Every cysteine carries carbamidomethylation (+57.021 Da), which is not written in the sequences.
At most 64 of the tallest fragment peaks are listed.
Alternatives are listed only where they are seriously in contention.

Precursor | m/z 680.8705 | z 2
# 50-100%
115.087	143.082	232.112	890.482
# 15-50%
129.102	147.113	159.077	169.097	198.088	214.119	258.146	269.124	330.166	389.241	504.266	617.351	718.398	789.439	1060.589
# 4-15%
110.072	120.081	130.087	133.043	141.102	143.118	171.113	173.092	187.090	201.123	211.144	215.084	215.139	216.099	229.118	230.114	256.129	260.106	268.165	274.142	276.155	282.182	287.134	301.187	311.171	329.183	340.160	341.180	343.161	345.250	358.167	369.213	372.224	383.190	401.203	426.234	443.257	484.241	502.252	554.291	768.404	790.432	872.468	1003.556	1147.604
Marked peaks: 147.113 [y1 +K] | 276.155 [y2 +E] | 389.241 [y3 +L] | 504.266 [y4 +D] | 617.351 [y5 +L] | 718.398 [y6 +T] | 789.439 [y7 +A] | 890.482 [y8 +T] | 1003.556 [y9 +L] | 1060.589 [y10 +G] | 143.082 [b2 +AA] | 214.119 [b3 +A] | 129.102 [y1-H2O] | 130.087 [y1-NH3] | 258.146 [y2-H2O] | 872.468 [y8-H2O] | 340.160 [b5-H2O] | 554.291 [b7-H2O] | 115.087 [a2] | 143.118 [int GL-CO] | 159.077 [int AS] | 171.113 [int GL] | 173.092 [int TA] | 198.088 [int ASG-H2O] | 201.123 [int LD-CO] | 215.139 [int LT] | 216.099 [int ASG] | 229.118 [int LD] | 230.114 [int AAS] | 256.129 [int TAT-H2O] | 274.142 [int TAT] | 287.134 [int AASG] | 329.183 [int ASGL] | 330.166 [int TLD] | 401.203 [int ATLD]
Likeliest peptide: AAASGLTATLDLEK
Probability: 99%
Could also be: none close
PTMs: none | Chemical formula: C58H101N15O22 | Explained intensity: 68% | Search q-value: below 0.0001 | From protein: Acetyltransferase (NCU04583, Q1K655) | Location: 97-110 | Measured neutral mass: 1359.726 Da | Order taken from the database: none

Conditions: Taxonomy: Neurospora crassa. Sample conditions: strain: FGSC 2489; genotype: wild type; medium: Vogel's salts, pre-grown on 2% sucrose; treatment: D-galacturonic acid + L-rhamnose; dose: 1 mM each; time: 2 minute. The enzyme used for digestion was trypsin. Instrument | Q Exactive.